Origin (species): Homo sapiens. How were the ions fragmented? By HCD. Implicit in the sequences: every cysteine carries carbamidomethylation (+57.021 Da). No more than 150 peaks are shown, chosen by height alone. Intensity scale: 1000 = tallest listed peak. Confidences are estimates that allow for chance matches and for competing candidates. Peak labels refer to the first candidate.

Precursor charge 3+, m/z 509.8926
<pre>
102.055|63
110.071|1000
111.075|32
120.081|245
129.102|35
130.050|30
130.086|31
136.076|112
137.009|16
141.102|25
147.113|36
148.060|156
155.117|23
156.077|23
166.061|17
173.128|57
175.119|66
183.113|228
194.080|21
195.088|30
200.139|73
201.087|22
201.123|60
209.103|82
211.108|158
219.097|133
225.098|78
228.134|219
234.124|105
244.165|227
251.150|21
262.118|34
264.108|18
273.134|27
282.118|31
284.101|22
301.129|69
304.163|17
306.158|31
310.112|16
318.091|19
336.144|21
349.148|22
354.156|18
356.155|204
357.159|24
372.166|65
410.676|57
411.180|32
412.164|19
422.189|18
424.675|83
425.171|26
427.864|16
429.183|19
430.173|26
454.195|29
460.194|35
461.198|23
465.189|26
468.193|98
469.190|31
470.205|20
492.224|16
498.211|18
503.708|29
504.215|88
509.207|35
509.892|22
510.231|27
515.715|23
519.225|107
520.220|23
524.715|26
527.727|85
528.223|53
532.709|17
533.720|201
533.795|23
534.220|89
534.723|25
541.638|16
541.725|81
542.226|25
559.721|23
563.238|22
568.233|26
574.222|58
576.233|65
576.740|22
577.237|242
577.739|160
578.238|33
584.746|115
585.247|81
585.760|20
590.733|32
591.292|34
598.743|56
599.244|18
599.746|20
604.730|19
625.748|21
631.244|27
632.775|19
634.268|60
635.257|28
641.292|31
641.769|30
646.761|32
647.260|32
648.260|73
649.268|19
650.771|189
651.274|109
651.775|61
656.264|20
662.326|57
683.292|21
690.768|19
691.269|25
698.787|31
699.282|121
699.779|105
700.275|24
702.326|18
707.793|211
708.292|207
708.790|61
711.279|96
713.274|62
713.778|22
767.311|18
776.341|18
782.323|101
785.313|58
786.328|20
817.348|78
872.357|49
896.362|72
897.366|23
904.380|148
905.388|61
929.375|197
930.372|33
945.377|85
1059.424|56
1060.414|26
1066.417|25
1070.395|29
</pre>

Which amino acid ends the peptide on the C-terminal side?
Glutamate, E.

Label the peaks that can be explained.
102.055: immonium E
110.071: immonium H
111.075: immonium H iso1
120.081: immonium F
130.050: y1-H2O
136.076: immonium Y
148.060: y1
195.088: int HG
200.139: a2
201.087: y2-H2O
209.103: int HA
211.108: b2-NH3
219.097: y2
225.098: int SH
228.134: b2
234.124: int NF-CO
262.118: int NF
264.108: int SHG-H2O
273.134: int YH-CO
282.118: int SHG
301.129: int YH
349.148: int NFS
354.156: int FSH-H2O
356.155: y3
357.159: y3 iso1
372.166: int FSH
412.164: int HEY-H2O
430.173: int HEY
465.189: y8++
504.215: p-NH3+++
509.892: p+++
510.231: p+++ iso1
519.225: y4
524.715: y9-H2O++
533.720: y9++
534.220: y9++ iso1
534.723: y9++ iso2
568.233: y10-H2O++
577.237: y10++
577.739: y10++ iso1
578.238: y10++ iso2
641.769: y11-H2O++
648.260: y5
649.268: y5 iso1
650.771: y11++
651.274: y11++ iso1
651.775: y11++ iso2
698.787: y12-H2O++
699.282: y12-NH3++
699.779: y12-NH3++ iso1
700.275: y12-NH3++ iso2
707.793: y12++
708.292: y12++ iso1
708.790: y12++ iso2
767.311: y6-H2O
785.313: y6
872.357: y7
929.375: y8
930.372: y8 iso1
1066.417: y9

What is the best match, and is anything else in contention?
LNFSHGSHEYHAE (secure)

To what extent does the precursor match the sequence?
m/z calculated: 509.8919. Resulting error: +1.4 ppm.

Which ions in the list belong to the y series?
y1, y2, y3, y4, y5, y6, y7, y8, y9, y10, y11 and y12.